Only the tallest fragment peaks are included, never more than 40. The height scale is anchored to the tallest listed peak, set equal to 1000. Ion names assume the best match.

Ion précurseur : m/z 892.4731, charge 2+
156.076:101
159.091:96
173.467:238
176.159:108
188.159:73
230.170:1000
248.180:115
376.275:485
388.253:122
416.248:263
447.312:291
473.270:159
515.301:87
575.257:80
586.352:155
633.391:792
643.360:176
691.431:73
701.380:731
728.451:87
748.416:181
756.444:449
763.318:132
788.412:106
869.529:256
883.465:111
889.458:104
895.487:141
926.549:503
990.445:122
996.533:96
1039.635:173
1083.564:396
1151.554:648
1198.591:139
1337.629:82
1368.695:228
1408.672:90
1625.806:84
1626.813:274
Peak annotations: {"y1 +K[TMT6plex]": 376.275, "y2 +A": 447.312, "y3 +W": 633.391, "y4 +D": 748.416, "y5 +F": 895.487, "y6 +T": 996.533, "y7 +S": 1083.564, "y8 +D": 1198.591, "y10 +GL": 1368.695, "b1 +[TMT6plex]-W": 416.248, "b2 +G": 473.270, "b3 +L": 586.352, "b4 +D": 701.380, "b5 +S": 788.412, "b6 +T": 889.458, "b8 +FD": 1151.554, "b9 +W": 1337.629, "b10 +A": 1408.672, "a1": 388.253, "parent-H2O++": 883.465, "imm W": 159.091, "tag ion": 230.170}
Matches: {"[TMT6plex]-WGLDSTFDWAK[TMT6plex]": "99%"}
Formula: C79[13C]8H124N16[15N]2O22
Calculated monoisotopic mass: 1782.9347 Da
Precursor error: -1.7 ppm
Cleavages seen: 10 of 10
From protein: Gylcosyl hydrolase 115 C-terminal domain-containing protein (CTHT_0018210, G0S2R7)
Residues: 525-535
Measured neutral mass: 1782.932 Da
Stretches of unproven order: none

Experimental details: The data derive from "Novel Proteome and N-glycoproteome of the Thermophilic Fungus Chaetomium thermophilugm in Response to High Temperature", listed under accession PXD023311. Source species: Thermochaetoides thermophila. Sample conditions: strain: CGMCC 3.17990; material: mycelium; medium: CCM medium; time: 3 days growth; temperature: 30, 50 and 55 °C mixed in one TMT set; fraction: 11. The proteins had been digested by trypsin. The fragmentation method was HCD, and the measurements were made on Q Exactive Plus.